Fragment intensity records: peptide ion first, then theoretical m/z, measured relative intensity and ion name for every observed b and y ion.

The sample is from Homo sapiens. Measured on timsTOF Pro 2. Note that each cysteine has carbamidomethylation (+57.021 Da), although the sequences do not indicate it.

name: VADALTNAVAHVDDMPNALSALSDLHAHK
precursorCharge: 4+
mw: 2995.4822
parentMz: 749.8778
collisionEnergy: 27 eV
Mz: [470.261, 496.270, 685.352, 720.379, 737.394, 762.362, 802.914, 807.411, 867.909, 967.475, 1071.523]
intensity: [94, 95, 100, 65, 64, 65, 86, 62, 93, 97, 95]
ann: ["b5+", "y9++", "b7+", "y6+", "y14++", "b15++", "y15++", "y7+", "b17++", "y18++", "y20++"]

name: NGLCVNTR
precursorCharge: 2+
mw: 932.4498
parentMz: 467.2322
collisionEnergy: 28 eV
Mz: [285.156, 390.210, 489.278, 649.309, 762.393, 819.414]
intensity: [31, 29, 31, 100, 45, 32]
ann: ["b3+", "y3+", "y4+", "y5+", "y6+", "y7+"]

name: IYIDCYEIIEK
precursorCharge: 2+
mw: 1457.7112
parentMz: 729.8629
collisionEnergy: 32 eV
Mz: [277.155, 389.239, 390.239, 502.324, 505.266, 631.366, 794.429, 954.460, 957.402, 1069.487, 1070.486, 1182.571, 1183.570, 1345.634]
intensity: [44, 57, 57, 65, 50, 35, 61, 10, 50, 70, 100, 39, 75, 41]
ann: ["b2+", "y3+", "b3+", "y4+", "b4+", "y5+", "y6+", "y7+", "b7+", "y8+", "b8+", "y9+", "b9+", "y10+"]

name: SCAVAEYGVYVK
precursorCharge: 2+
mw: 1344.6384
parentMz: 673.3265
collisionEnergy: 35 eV
Mz: [248.070, 319.107, 409.245, 728.398, 857.440, 928.477, 1027.546, 1098.583]
intensity: [63, 77, 64, 29, 53, 100, 65, 59]
ann: ["b2+", "b3+", "y3+", "y6+", "y7+", "y8+", "y9+", "y10+"]